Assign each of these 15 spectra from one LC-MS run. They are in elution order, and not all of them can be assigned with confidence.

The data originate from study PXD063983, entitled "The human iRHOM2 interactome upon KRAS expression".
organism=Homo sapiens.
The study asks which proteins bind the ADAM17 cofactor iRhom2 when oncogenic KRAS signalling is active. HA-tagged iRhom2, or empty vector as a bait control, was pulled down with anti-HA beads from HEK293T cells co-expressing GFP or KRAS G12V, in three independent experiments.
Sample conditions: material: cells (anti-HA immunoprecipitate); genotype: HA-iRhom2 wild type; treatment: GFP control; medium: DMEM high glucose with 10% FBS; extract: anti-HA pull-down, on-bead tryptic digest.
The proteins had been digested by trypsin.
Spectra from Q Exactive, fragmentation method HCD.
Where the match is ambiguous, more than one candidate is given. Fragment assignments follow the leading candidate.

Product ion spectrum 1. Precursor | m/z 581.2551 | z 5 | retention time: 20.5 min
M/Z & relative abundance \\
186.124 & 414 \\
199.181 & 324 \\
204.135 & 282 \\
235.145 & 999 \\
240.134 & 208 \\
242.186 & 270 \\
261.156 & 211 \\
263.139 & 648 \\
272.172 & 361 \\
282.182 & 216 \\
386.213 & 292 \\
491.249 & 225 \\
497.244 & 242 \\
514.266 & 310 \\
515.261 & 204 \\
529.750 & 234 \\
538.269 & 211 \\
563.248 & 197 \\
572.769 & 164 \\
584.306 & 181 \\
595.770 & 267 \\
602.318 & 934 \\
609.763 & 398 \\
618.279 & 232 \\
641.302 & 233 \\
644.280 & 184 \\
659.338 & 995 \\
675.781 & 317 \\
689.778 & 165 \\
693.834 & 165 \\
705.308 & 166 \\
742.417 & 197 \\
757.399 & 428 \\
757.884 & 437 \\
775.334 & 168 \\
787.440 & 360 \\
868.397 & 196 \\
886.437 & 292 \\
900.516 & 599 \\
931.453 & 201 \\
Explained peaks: y3 386.213, y8 931.453, b4 514.266, b9++ 529.750, b10++ 609.763, b11++ 689.778, b4-NH3 497.244
Peptide call: ERDLERDSGC(cam)C(cam)VQNDHSGC(cam)IQT(-h2o)QR
Confidence: long shot
Could also be: none found

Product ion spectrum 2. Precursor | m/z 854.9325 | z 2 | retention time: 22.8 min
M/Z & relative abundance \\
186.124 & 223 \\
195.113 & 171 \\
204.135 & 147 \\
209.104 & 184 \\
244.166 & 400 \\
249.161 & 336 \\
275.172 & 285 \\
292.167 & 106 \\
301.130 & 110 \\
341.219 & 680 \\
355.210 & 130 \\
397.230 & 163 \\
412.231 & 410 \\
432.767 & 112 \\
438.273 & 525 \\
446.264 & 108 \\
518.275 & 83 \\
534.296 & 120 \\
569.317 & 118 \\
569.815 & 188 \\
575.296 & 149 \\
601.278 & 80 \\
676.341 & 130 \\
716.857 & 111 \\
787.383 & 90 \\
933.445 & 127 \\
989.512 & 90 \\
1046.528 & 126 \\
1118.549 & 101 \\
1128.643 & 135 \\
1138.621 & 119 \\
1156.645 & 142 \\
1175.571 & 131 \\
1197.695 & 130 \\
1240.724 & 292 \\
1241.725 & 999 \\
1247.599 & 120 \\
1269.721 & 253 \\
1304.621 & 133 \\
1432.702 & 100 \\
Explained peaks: no ion series assigned
Peptide call: no reliable match

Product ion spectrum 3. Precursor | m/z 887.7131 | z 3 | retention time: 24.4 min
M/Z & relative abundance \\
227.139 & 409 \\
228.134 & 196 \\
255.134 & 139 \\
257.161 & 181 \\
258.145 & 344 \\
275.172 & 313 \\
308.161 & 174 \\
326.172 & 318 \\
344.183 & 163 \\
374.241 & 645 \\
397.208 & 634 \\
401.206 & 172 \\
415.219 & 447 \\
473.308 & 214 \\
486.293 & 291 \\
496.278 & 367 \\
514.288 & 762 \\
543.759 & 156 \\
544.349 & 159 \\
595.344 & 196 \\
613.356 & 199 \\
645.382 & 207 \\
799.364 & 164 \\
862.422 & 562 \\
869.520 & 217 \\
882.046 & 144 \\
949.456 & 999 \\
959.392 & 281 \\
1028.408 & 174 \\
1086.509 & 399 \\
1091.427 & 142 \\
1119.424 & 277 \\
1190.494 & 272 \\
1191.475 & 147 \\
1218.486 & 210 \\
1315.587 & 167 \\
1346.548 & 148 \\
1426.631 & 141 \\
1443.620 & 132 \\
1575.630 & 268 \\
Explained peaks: y7 862.422, y8 949.456, y9 1086.509, y9++ 543.759, y11 1315.587, b2 255.134, b7 799.364, b8 959.392, b9 1119.424, b10 1218.486, b11 1346.548, b13 1575.630, y12-NH3 1426.631, a2 227.139, a9 1091.427, a10 1190.494, prec-NH3+++ 882.046
Peptide call: (+26)-DLERDSGC(cam)C(cam)VQNDHSGC(cam)IQTQR
Confidence: long shot
Could also be: none found

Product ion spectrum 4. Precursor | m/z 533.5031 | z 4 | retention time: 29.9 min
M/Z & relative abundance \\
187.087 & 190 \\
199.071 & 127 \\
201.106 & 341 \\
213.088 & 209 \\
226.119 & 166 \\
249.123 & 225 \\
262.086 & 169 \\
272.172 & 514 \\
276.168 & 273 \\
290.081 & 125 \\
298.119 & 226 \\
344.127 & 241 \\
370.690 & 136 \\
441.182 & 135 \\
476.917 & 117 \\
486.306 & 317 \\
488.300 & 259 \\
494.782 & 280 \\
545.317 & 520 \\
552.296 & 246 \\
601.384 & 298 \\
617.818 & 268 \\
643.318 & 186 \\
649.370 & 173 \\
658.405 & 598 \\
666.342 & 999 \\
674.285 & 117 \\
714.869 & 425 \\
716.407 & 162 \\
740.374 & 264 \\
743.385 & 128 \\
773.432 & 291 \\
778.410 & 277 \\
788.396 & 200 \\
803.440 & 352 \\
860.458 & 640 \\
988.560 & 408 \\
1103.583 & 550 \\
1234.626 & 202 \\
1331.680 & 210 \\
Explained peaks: y3 488.300, y4 545.317, y5 658.405, y6 773.432, y7 860.458, y8 988.560, y8++ 494.782, y9 1103.583, y9++ 552.296, y10 1234.626, y10++ 617.818, y11 1331.680, y11++ 666.342, y12++ 714.869, y12+++ 476.917, y13++ 743.385, b2-NH3 298.119, int. PMD 344.127, int. PPMD 441.182, int. PMDKSD 674.285
Peptide call: WQDDTGPPMDKSDLGQK(cam)R
Confidence: likely
Could also be: none found

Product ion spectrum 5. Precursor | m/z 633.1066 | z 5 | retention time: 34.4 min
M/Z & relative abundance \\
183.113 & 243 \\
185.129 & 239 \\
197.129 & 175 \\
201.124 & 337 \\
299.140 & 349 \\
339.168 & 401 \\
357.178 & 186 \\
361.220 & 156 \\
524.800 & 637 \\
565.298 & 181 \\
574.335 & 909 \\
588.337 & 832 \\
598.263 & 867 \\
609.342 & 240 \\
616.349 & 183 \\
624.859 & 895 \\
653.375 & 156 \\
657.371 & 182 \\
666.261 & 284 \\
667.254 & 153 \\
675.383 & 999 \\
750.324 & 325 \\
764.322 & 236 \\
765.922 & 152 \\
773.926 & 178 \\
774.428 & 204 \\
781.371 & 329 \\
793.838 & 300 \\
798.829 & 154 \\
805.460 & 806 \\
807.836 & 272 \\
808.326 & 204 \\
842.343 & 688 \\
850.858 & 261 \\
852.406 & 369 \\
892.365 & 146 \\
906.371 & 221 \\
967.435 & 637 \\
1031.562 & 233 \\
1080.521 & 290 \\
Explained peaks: y13++ 773.926, b4 598.263, b9++ 666.261, b11++ 764.322, b12++ 807.836, b12-H2O++ 798.829, a2 299.140, y13++ M+1 774.428
Peptide call: YYRDPC(cam)C(cam)C(cam)RPVSC(cam)QTVSRPVTFVPR as its M+1 isotope
Confidence: toss-up
Could also be: none found

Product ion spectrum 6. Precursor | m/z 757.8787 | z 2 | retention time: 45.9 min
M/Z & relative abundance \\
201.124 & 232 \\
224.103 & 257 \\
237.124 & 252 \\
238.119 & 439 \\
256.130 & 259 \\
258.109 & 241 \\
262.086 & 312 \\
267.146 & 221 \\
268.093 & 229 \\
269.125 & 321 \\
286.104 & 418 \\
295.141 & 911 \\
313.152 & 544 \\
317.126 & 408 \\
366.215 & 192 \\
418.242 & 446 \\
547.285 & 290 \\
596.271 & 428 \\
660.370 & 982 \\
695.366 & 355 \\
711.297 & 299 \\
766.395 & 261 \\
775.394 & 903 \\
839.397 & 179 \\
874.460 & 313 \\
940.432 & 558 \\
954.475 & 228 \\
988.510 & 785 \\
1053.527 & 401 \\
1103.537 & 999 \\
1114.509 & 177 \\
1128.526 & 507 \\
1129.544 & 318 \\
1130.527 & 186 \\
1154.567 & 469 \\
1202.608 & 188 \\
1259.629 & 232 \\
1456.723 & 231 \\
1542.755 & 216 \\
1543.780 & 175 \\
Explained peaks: y4 418.242, y5 547.285, y6 660.370, y7 775.394, y8 874.460, y9 988.510, y10 1103.537, y11 1202.608, y12 1259.629, b3 256.130, b4 313.152, b3-H2O 238.119, b4-H2O 295.141
Peptide call: (+26)-AGTGVDNVDLEAATR
Confidence: very likely
Could also be: none found

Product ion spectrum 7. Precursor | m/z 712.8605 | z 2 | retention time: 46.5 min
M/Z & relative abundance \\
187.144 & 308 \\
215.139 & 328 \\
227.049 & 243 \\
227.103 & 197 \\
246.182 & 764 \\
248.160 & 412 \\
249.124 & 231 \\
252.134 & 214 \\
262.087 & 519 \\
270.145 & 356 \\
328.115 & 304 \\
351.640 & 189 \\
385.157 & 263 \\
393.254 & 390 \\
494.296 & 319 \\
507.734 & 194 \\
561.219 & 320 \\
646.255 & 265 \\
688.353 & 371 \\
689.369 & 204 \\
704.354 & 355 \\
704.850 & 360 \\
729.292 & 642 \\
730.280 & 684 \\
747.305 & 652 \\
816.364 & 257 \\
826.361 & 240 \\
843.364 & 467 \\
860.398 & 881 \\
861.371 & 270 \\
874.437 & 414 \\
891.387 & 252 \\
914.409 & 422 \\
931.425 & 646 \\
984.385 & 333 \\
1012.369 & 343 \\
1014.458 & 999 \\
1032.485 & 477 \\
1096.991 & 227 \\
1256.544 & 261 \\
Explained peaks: y2 246.182, y3 393.254, y4 494.296, b2 270.145, b5 646.255, b6 747.305, b7 860.398, b8 931.425, b9 1032.485, b2-H2O 252.134, b6-H2O 729.292, b6-NH3 730.280, b7-NH3 843.364, b8-NH3 914.409, b9-H2O 1014.458, b9-H2O++ 507.734, prec-NH3++ 704.354, int. TL-CO 187.144, int. TL 215.139, int. TF 249.124, prec-NH3++ M+1 704.850
Peptide call: (+26)-KDC(cam)SETLATFVK
Confidence: likely
Could also be: none found

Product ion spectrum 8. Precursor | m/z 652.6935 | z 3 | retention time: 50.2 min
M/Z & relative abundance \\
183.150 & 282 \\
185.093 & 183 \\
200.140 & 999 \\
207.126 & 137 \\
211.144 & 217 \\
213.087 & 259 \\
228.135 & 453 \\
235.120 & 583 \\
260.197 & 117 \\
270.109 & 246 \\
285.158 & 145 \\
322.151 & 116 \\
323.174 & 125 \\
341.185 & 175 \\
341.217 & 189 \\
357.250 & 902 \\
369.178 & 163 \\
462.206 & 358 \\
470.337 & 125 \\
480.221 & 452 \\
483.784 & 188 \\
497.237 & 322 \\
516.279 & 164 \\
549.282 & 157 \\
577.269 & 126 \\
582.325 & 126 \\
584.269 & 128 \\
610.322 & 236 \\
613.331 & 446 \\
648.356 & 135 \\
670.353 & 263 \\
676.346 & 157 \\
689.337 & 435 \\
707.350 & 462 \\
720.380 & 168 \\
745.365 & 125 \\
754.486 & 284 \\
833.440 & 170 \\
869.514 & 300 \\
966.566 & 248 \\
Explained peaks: y2 260.197, y3 357.250, y4 470.337, y7 754.486, y8 869.514, y9 966.566, y9++ 483.784, b2 228.135, b5 549.282, b7 707.350, b7-H2O 689.337, a2 200.140, int. IP-CO 183.150, int. SP 185.093, int. PH-CO 207.126, int. IP 211.144, int. PD 213.087, int. PH 235.120, int. PDG 270.109, int. GVQ 285.158, int. PHS 322.151, int. VQI 341.217, int. PDGV 369.178, int. PHSAS 480.221, int. PDGVQ 497.237, int. PDGVQI 610.322
Peptide call: (cam)-GIPHSASPVSPDGVQIPLK
Confidence: likely
Could also be: none found

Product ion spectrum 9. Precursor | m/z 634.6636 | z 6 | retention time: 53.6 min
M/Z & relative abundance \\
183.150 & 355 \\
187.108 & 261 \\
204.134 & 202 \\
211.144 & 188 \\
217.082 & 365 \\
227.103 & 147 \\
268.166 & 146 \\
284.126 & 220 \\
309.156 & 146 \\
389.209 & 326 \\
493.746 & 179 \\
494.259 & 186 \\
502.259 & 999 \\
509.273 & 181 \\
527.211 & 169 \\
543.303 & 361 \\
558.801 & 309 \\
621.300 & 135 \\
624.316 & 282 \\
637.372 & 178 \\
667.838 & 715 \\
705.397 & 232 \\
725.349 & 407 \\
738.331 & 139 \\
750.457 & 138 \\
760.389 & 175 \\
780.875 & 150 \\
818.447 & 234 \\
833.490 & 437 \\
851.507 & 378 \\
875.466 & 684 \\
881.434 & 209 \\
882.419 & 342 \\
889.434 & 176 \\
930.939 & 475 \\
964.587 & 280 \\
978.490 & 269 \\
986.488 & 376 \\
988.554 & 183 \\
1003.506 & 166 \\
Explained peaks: y6++ 389.209, y8 1003.506, y8++ 502.259, y9++ 558.801, y10++ 624.316, y11++ 667.838, y12++ 725.349, y15++ 882.419, y16++ 930.939, b6 637.372, b7 750.457, b8 851.507, b9 964.587, y6-NH3 760.389, y7-NH3 889.434, y8-NH3 986.488, y8-NH3++ 493.746, y13-NH3++ 780.875, b8-H2O 833.490, int. IP-CO 183.150, int. IP 211.144, int. PE 227.103, int. PGE 284.126, int. PPN 309.156, int. PPNLS 509.273, int. PGEQD 527.211
Peptide call: KPPNLSITIPPPEKETQAPGEQDSMLPEGFQNRR as its M+1 isotope
Confidence: very likely
Could also be: none found

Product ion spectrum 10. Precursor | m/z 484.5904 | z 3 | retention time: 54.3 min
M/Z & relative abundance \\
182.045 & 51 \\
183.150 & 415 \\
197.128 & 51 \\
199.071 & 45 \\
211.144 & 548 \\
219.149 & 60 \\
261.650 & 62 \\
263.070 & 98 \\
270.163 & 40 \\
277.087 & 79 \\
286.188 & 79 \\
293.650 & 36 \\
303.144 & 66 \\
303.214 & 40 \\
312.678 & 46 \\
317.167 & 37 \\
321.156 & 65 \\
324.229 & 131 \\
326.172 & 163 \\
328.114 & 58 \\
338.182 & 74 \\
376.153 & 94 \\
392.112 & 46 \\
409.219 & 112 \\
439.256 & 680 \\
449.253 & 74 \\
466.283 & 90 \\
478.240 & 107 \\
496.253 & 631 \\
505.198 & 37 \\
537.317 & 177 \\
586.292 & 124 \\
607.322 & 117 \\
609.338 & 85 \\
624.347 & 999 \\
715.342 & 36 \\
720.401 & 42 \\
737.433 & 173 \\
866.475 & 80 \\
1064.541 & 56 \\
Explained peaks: y2 303.214, y3 466.283, y4 537.317, y5 624.347, y5++ 312.678, y6 737.433, y7 866.475, b2 211.144, b3 324.229, b4 439.256, b5 586.292, b6 715.342, y2-NH3 286.188, y3-NH3 449.253, y5-NH3 607.322, y6-NH3 720.401, y9-CH4SO 1064.541, a2 183.150, int. DM(ox) 263.070, int. M(ox)E 277.087, int. LDM(ox) 376.153, int. DM(ox)E 392.112, int. SAYR 478.240, int. LDM(ox)E 505.198
Peptide call: (+26)-LALDM(ox)EISAYRK
Confidence: very likely
Could also be: none found

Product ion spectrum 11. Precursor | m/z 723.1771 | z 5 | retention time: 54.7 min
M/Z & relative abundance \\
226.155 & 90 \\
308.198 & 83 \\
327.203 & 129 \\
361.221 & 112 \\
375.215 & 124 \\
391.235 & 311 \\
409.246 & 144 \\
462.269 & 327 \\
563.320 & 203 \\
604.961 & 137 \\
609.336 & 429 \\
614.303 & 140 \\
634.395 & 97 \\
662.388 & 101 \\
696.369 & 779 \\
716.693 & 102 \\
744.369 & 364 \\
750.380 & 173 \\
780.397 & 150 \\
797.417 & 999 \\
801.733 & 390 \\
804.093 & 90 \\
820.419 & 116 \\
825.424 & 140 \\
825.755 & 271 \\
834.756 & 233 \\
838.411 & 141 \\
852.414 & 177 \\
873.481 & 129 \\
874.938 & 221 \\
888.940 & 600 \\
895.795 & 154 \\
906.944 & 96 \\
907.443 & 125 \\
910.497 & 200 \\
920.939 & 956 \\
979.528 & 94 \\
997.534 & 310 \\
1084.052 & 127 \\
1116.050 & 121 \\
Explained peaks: no ion series assigned
Peptide call: no confident match

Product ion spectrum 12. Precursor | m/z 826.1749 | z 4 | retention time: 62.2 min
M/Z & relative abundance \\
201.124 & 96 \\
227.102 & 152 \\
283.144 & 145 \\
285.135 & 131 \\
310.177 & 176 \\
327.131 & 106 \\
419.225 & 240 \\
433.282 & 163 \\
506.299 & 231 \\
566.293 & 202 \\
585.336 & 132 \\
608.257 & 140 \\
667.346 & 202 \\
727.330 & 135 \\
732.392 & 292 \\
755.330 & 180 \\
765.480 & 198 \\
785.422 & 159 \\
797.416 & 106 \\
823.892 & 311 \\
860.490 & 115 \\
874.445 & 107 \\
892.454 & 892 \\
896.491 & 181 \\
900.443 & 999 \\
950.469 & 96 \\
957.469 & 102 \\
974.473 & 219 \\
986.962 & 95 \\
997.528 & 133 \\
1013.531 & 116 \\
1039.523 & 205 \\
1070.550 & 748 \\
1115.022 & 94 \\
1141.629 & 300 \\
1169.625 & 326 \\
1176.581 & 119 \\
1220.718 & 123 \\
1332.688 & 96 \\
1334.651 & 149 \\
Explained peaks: y2 310.177, y4 506.299, y6 732.392, y7 860.490, b20++ 1115.022, y10-H2O++ 585.336
Peptide call: AQGHGAKGDNVYEFHLEFLDLVKPEPVYK as its M+1 isotope
Confidence: toss-up
Could also be: none found

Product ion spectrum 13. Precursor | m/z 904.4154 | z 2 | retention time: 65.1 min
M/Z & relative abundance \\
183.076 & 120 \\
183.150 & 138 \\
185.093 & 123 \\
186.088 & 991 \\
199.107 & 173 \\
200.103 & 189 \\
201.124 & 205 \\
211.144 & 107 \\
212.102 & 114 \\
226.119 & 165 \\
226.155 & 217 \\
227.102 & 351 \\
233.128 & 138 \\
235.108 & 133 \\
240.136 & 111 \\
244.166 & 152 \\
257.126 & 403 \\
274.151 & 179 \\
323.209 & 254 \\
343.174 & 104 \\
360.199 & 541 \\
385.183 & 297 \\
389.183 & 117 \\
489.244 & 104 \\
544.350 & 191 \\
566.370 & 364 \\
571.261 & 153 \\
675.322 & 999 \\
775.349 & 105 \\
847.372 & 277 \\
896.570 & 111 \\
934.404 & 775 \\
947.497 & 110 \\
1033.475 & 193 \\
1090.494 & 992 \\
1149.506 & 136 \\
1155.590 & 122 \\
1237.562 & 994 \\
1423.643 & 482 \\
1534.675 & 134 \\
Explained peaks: y3 360.199, y4 489.244, y5 675.322, y7 847.372, y8 934.404, y9 1033.475, y10 1090.494, y11 1237.562, y12 1423.643, b2 186.088, b3 257.126, b4 385.183, b5 571.261, b7 775.349, y3-NH3 343.174, y13-NH3 1534.675, int. AQ 200.103
Peptide call: (cam)-GAAQWFGVSGDWEGQR
Confidence: likely
Could also be: none found

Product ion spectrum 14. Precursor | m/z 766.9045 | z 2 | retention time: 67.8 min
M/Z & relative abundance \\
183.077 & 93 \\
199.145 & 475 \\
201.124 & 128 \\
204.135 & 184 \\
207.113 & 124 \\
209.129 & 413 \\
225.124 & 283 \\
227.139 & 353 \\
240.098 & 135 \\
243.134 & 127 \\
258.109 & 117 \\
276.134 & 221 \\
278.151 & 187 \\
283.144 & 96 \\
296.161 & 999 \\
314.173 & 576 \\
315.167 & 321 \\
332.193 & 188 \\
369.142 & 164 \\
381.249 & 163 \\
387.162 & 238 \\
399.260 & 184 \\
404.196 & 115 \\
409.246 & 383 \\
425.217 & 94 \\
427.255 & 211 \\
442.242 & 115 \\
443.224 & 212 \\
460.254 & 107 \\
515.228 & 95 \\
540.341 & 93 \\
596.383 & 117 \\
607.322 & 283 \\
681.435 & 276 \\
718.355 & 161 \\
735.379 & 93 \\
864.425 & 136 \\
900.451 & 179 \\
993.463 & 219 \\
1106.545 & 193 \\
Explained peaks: y2 204.135, y3 332.193, y4 460.254, y5 607.322, y6 735.379, y7 864.425, y8 993.463, y9 1106.545, b2 227.139, b3 314.173, b4 427.255, b5 540.341, y3-NH3 315.167, y4-H2O 442.242, y4-NH3 443.224, y6-NH3 718.355, b2-H2O 209.129, b3-H2O 296.161, b4-H2O 409.246, a2 199.145, a4 399.260, int. SL 201.124, int. LE-H2O 225.124, int. EQ-H2O 240.098, int. LE 243.134, int. EQ 258.109, int. QF 276.134, int. QFQ 404.196
Peptide call: (+26)-ISSLLEEQFQQGK
Confidence: very likely
Could also be: none found

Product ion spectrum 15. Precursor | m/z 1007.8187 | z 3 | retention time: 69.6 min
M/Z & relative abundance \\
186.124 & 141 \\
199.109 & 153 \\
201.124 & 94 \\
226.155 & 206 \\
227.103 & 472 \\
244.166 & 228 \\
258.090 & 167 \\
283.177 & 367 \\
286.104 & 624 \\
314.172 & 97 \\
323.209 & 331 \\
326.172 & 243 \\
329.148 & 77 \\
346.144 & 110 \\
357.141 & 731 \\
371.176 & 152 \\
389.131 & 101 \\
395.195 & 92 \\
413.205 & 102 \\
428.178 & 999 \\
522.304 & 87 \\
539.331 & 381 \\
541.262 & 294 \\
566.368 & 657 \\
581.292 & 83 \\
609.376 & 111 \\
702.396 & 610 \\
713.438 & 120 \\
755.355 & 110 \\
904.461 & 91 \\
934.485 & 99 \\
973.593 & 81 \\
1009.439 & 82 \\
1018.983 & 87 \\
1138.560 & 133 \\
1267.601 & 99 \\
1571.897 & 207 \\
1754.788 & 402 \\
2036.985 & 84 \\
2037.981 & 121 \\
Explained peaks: y5 539.331, y6 702.396, y8 904.461, y10 1138.560, y11 1267.601, y15 1754.788, y18 2036.985, y18++ 1018.983, b3 286.104, b4 357.141, b5 428.178, b6 541.262, b8 755.355, y5-NH3 522.304, a4 329.148, int. GK 186.124, int. KP 226.155, int. PGK 283.177, int. VDM 346.144, int. PMC(cam) 389.131, y18 M+1 2037.981
Peptide call: (+26)-SGDAAIVDMVPGKPMC(cam)VESFSDYPPLGR
Confidence: toss-up
Could also be: none found